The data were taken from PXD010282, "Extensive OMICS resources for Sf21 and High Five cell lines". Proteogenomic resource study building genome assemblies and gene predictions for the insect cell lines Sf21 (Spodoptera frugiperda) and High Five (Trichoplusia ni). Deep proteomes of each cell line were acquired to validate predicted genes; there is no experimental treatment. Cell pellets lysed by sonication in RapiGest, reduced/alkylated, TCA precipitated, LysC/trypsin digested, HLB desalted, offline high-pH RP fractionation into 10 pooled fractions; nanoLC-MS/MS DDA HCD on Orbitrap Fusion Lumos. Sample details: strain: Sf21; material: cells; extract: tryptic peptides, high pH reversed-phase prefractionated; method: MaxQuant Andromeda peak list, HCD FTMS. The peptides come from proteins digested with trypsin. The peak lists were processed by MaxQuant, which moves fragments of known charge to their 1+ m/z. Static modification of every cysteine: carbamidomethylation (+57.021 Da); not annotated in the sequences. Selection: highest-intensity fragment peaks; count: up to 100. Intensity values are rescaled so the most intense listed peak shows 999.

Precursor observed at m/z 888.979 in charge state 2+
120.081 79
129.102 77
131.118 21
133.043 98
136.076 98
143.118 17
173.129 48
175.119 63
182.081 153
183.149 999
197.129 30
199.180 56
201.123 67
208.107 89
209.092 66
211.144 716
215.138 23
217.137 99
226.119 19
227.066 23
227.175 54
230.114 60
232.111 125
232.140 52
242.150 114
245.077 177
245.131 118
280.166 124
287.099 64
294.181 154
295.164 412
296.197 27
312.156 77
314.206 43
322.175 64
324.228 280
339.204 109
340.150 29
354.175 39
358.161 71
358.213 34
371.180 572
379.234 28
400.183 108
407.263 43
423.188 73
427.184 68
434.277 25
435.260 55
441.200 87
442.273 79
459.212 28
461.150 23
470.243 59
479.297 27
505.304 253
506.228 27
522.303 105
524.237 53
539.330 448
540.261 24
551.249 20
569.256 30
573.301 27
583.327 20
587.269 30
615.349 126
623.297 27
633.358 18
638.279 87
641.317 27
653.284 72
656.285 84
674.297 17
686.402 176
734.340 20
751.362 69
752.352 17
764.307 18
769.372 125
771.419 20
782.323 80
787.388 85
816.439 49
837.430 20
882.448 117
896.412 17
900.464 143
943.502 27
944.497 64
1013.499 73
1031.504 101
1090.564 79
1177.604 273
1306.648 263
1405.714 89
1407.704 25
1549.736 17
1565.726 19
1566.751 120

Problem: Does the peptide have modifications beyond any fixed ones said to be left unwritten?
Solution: The answer is no.

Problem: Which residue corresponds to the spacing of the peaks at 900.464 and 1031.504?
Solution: It works out to 131.040, which fits methionine (M) (residue mass 131.040).

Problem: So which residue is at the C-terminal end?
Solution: Y = tyrosine.

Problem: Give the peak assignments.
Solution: Imm-Y at 136.08; y_1 at 182.08; b_2-H2O at 227.07; b_2 at 245.08; y_2 at 295.16; int. SLI-H2O at 296.20; int. SLI at 314.21; int. PIL at 324.23; int. IQP at 339.20; b_3-H2O at 340.15; b_3 at 358.16; int. LIM at 358.21; b_4-H2O at 441.20; b_4 at 459.21; int. MIQP at 470.24; y_4 at 505.30; b_5-H2O at 569.26; b_5 at 587.27; y_5 at 633.36; b_6-H2O at 656.29; b_6 at 674.30; b_7-H2O at 769.37; b_7 at 787.39; b_8-H2O at 882.45; b_8 at 900.46; b_9-H2O at 1013.50; b_9 at 1031.50

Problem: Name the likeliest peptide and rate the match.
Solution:
1. EDLTQSLIMIQPILY	0.99

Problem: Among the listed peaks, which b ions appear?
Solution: b2, b3, b4, b5, b6, b7, b8 and b9.

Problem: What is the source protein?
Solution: Protein transport protein SEC23 (LOC118275263, A0A9R0DQI1, Spodoptera frugiperda), residues 610 to 624 (other genes whose proteins hold it: 2).

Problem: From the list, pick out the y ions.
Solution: y1, y2, y4 and y5.